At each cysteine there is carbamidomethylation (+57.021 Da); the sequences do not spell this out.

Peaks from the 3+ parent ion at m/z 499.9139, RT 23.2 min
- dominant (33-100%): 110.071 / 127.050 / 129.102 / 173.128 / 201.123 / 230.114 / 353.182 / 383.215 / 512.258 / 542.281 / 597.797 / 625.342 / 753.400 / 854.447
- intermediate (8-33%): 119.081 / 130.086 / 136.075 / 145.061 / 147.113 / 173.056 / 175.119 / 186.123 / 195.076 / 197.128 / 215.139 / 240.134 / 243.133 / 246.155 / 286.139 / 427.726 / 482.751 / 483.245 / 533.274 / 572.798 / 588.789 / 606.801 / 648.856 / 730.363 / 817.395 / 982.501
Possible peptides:
- GDLETQTQLEHAR: almost certain, 99%
Formula: C61H100N20O24
Monoisotopic mass: 1496.7219 Da
Error: -1.4 ppm
Matched intensity: 59%
Bonds covered: 11 of 12
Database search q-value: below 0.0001
Residues whose order the peaks leave open: G1-D2
Peak annotations: 110.07 H immonium | 145.06 a2 | 173.06 b2 | 175.12 y1 | 215.14 int. LE-28 | 230.11 int. TQ | 243.13 int. LE | 246.16 y2 | 286.14 b3 | 383.22 y3 | 427.73 y7^2+ | 482.75 y8-18^2+ | 483.25 y8-17^2+ | 512.26 y4 | 533.27 y9-18^2+ | 542.28 y9^2+ | 597.80 y10-18^2+ | 606.80 y10^2+ | 625.34 y5 | 753.40 y6 | 854.45 y7 | 982.50 y8

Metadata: The study's record names Homo sapiens and Mus musculus. The enzyme used for digestion was trypsin. The technique used to fragment the peptides was HCD.